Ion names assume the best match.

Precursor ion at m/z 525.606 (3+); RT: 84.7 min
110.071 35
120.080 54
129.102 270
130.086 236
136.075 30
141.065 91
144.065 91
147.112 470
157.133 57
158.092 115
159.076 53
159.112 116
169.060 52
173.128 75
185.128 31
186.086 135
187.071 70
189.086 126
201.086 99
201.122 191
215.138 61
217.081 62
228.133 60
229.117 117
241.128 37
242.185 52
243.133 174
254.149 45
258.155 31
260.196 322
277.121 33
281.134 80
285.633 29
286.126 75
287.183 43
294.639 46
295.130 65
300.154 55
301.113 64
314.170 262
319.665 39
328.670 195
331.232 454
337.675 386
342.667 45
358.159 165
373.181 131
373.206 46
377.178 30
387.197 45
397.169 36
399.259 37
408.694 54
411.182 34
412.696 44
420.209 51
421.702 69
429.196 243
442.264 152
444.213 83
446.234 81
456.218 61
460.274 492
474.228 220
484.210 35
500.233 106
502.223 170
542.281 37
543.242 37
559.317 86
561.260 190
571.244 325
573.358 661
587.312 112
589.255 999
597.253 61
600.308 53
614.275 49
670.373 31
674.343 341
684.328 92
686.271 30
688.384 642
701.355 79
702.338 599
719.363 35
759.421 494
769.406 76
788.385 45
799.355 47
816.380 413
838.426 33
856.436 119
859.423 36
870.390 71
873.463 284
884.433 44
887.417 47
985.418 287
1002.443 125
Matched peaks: 589.255 [b5] | 573.358 [y5] | 688.384 [y6] | 702.338 [b6] | 759.421 [y7] | 460.274 [y4] | 147.112 [y1] | 331.232 [y3] | 816.380 [b7] | 674.343 [a6] | 571.244 [b5-H2O] | 260.196 [y2] | 985.418 [b9-NH3] | 873.463 [y8] | 129.102 [y1-H2O] | 314.170 [internal-LEA] | 429.196 [internal-ADLE] | 130.086 [y1-NH3] | 474.228 [a4] | 201.122 [internal-SL] | 561.260 [a5] | 243.133 [internal-LE] | 502.223 [b4] | 358.159 [internal-DLE] | 442.264 [y4-H2O] | 186.086 [internal-NA] | 373.181 [b3] | 189.086 [a2] | 1002.443 [b9] | 856.436 [y8-NH3] | 229.117 [internal-DL] | 158.092 [internal-NA-CO] | 201.086 [internal-EA] | 684.328 [b6-H2O] | 444.213 [b8^2+] | 173.128 [internal-SL-CO] | 286.126 [b5-H2O^2+] | 870.390 [b8-NH3] | 187.071 [internal-AD] | 295.130 [b5^2+] | 301.113 [internal-NAD] | 217.081 [b2] | 215.138 [internal-LE-CO] | 228.133 [internal-LN] | 157.133 [internal-AL-CO] | 300.154 [internal-ADL] | 408.694 [b7^2+] | 159.076 [internal-AD-CO] | 242.185 [y2-H2O] | 614.275 [b11-NH3^2+] | 887.417 [b8] | 799.355 [b7-NH3] | 342.667 [b6-H2O^2+] | 788.385 [a7] | 387.197 [internal-TRE] | 287.183 [y5^2+] | 859.423 [a8] | 484.210 [b4-H2O] | 258.155 [internal-TR] | 185.128 [internal-AL] | 670.373 [y6-H2O]
Peptide call: DTRESLNADLEALK (confidence 0.99)
Modifications: none
Calculated mass: 1573.7948 Da
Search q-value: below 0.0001
From protein: Apolipoprotein A-Ib (apoa1b, A0A671TGB2)
Residues: 101-114
Organism: Sparus aurata
Order not shown by the fragments: D1-T2

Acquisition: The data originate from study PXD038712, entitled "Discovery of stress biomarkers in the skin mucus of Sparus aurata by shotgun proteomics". Biological source: Sparus aurata. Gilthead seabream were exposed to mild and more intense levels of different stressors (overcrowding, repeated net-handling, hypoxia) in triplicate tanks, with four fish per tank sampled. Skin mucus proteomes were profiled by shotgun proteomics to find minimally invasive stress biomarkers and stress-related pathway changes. Protease used: trypsin. The peptides were measured on Q Exactive.